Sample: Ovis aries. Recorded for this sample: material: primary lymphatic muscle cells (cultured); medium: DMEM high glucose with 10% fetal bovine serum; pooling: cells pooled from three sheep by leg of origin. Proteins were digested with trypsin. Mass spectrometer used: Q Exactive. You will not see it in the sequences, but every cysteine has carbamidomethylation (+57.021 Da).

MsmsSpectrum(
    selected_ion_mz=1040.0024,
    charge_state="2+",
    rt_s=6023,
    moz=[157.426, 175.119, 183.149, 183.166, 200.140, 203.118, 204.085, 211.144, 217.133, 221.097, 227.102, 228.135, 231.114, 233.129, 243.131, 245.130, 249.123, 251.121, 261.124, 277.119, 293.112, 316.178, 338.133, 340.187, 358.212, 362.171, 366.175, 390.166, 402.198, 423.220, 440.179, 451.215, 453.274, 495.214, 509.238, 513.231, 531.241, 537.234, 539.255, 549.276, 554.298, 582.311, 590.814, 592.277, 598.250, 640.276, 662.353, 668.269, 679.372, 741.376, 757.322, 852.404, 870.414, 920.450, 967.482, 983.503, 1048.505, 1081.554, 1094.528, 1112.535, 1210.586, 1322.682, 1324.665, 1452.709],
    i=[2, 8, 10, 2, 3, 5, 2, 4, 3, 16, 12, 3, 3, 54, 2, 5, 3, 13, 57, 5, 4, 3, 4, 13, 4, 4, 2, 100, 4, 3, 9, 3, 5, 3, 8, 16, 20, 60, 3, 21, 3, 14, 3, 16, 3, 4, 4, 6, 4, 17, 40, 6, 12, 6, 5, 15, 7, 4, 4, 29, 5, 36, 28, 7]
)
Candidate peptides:
  TDGKEPELLEPIPYEFMA: 0.90
Modified residues: none | Elemental formula: C95H143N19O31S | Calculated monoisotopic mass: 2077.9918 Da | Mass error: -0.8 ppm | Intensity explained: 51% | Bond coverage: 8 of 17 | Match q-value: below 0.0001 | Protein: Uncharacterized protein (LOC101103401, A0AC11BBZ3) | Location: 143-160 | Protein's organism: Ovis aries | Measured neutral mass: 2077.990 Da | Order taken from the database: T1-K4, P6-E7, P11-I12, P13-F16, M17-A18
Identified fragments: y2 221.097; PEL internal 340.187; PYE internal 390.166; b4 402.198; YEF internal 440.179; PELL internal 453.274; b5-H2O 513.231; b5 531.241; PYEF internal 537.234; PELLE internal 582.311; b7 757.322; b8-H2O 852.404; b8 870.414; b9 983.503; b10-H2O 1094.528; b10 1112.535; b12 1322.682